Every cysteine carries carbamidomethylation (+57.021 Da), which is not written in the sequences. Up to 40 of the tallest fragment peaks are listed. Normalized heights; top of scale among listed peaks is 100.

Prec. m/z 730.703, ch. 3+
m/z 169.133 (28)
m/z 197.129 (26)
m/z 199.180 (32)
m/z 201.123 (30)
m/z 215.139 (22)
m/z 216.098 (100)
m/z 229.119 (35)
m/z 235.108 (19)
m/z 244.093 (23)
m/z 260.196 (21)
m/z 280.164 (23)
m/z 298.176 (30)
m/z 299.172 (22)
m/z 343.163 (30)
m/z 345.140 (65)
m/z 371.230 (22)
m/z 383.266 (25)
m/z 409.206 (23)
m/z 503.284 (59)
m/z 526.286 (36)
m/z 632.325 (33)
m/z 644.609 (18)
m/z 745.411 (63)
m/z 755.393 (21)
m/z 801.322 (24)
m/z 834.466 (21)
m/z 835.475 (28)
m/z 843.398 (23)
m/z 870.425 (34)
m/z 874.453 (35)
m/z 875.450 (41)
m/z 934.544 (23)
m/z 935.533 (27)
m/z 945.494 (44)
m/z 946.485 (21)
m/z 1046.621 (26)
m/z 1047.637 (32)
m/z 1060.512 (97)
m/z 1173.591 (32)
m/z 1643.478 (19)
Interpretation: SQEPVTLDFLDAELENEIK, secure
Modified residues: none
Elemental formula: C96H152N22O36
Share of listed intensity explained: 66%
Bonds covered: 12 of 18
Organism: Mus musculus
Precursor neutral mass: 2189.087 Da
Stretches of unproven order: S1-Q2, P4-L7, N16-E17, I18-K19
Ion assignments: internal PV-CO (169.13), internal PV (197.13), internal VT (201.12), internal TL (215.14), b2 (216.10), internal LD (229.12), internal EN (244.09), y2 (260.20), internal PVT-H2O (280.16), internal PVT (298.18), b3 (345.14), y3-H2O (371.23), y4 (503.28), internal PVTLD (526.29), y5 (632.33), y6 (745.41), b7 (755.39), b8 (870.43), y7 (874.45), y8 (945.49), y9 (1060.51), y10 (1173.59)

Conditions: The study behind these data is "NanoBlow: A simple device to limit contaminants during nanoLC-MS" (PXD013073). Organism of origin: Mus musculus. Conditions of this sample: material: brain tryptic digest; dose: 100 ng peptide injected. The digestion used trypsin. Fragmentation by HCD; spectra measured on Q Exactive.